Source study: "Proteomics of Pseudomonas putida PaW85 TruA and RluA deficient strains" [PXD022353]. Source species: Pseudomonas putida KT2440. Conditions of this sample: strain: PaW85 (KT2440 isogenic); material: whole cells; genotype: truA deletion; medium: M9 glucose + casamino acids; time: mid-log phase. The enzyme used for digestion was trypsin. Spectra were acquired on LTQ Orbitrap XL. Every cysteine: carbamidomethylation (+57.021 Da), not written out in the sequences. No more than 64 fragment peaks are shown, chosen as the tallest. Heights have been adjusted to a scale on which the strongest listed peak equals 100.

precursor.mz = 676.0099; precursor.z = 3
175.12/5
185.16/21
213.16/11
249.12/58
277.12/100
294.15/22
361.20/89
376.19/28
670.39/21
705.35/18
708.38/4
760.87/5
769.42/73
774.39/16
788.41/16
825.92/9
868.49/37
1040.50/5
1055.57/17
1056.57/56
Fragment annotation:
  175.12 y1 +R
  361.20 y2 +W
  774.39 y7
  1040.50 y9 +EH
  705.35 y13(2+)
  825.92 y15(2+) +LQ
  277.12 b2 +FE
  376.19 b3 +V
  760.87 y14-17(2+)
  249.12 a2
  185.16 int. VL-28
  213.16 int. VL
Candidate: FEVLQAQAVEHGLGADWR [90%]
Elemental formula: C91H136N26O27 | Precursor error: +0.5 ppm | Explained intensity: 60% | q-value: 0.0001 | From protein: 4-alpha-glucanotransferase (malQ, Q88FN7) | Residues: 304-321 | Taxon: Pseudomonas putida